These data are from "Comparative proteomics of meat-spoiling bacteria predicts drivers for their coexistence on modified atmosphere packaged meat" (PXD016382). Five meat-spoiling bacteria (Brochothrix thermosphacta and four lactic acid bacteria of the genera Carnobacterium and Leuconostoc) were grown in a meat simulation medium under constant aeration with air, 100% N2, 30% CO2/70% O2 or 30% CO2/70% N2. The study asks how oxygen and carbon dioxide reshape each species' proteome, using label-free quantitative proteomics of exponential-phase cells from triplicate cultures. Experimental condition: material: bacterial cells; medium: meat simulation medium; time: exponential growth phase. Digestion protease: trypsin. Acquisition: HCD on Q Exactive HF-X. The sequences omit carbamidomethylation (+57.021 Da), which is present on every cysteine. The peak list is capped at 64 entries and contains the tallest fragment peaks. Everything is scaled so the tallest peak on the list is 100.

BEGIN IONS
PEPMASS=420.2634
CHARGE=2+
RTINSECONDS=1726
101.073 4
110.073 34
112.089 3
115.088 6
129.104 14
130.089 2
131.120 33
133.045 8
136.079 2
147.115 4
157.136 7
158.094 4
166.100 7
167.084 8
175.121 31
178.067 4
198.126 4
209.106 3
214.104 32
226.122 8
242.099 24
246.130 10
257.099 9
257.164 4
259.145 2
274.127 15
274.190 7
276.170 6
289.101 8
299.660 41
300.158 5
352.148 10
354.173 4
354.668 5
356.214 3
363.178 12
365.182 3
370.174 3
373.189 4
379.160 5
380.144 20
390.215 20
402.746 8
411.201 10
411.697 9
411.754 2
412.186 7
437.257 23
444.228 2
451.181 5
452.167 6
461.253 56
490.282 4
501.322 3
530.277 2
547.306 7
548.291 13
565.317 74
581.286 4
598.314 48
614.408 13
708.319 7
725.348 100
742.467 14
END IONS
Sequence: PQIRPTK
Posterior probability: 65%
Also possible: none close
Ions assigned:
y1 +K: 147.115
y4 +RPT: 501.322
y5 +I: 614.408
y6 +Q: 742.467
b2 +PQ: 226.122
y1-H2O: 129.104
y1-NH3: 130.089
a2: 198.126
prec-NH3²⁺: 411.754
Imm-Q: 101.073
Imm-R-NH3: 112.089